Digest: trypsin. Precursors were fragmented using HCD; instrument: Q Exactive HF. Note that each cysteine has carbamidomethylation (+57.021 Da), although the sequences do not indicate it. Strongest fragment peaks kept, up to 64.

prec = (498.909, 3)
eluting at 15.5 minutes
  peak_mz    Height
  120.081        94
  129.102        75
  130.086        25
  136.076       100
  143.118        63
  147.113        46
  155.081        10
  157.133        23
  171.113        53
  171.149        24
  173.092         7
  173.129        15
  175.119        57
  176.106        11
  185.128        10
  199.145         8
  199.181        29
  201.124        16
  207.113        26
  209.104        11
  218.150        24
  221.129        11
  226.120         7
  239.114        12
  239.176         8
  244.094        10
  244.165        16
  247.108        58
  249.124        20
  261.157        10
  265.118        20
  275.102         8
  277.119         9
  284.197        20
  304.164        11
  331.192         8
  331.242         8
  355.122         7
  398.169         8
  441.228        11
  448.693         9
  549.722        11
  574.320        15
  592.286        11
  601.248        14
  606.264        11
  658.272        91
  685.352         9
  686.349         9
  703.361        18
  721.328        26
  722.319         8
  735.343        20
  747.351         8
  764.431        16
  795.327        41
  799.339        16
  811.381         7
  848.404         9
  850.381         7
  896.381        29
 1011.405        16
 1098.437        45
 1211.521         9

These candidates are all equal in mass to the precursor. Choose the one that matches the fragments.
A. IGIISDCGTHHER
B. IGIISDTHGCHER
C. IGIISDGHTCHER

B, i.e. IGIISDTHGCHER. Matching the b and y ions to the spectrum gives 12 for A, 15 for B and 13 for C.

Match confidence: secure
Labelled peaks: 175.119: y1+; 304.164: y2+; 601.248: y4+; 658.272: y5+; 795.327: y6+; 398.169: y6++; 896.381: y7+; 448.693: y7++; 1011.405: y8+; 1098.437: y9+; 549.722: y9++; 1211.521: y10+; 606.264: y10++; 171.113: b2+; 284.197: b3+; 143.118: a2+